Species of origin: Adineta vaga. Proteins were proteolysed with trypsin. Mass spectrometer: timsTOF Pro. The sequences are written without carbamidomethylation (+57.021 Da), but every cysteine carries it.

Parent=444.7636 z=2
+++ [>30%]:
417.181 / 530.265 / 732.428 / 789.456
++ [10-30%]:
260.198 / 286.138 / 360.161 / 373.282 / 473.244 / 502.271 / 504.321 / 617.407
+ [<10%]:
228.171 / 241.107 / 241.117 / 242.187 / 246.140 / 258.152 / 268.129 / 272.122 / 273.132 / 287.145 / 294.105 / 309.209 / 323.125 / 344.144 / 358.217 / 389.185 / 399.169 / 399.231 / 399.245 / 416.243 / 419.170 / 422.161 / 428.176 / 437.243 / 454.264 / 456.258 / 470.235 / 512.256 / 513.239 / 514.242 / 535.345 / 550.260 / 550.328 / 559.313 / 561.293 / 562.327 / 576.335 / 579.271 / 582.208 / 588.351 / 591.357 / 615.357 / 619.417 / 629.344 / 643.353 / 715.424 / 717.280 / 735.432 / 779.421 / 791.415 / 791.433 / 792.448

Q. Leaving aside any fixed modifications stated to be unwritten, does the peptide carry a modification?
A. No, none to report.

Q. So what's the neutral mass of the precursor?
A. Take the m/z, subtract 1.00728, multiply what remains by 2, and you get 887.513 Da.

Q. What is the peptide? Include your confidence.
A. VGDIMLIK 0.99

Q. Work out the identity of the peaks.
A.
242.187,y2-H2O
260.198,y2
272.122,b3
286.138,int(GDI)
309.209,y5^2
358.217,int(IML)
360.161,int(DIM)
373.282,y3
417.181,int(GDIM)
473.244,int(DIML)
504.321,y4
617.407,y5
629.344,b6
732.428,y6
789.456,y7

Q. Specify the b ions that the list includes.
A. b3 and b6.

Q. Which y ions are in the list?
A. y2, y3, y4, y5, y6 and y7.

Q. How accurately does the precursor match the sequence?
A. Error in ppm: -2.7 (calculated m/z 444.7648).

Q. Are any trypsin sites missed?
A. Missed cleavages: none.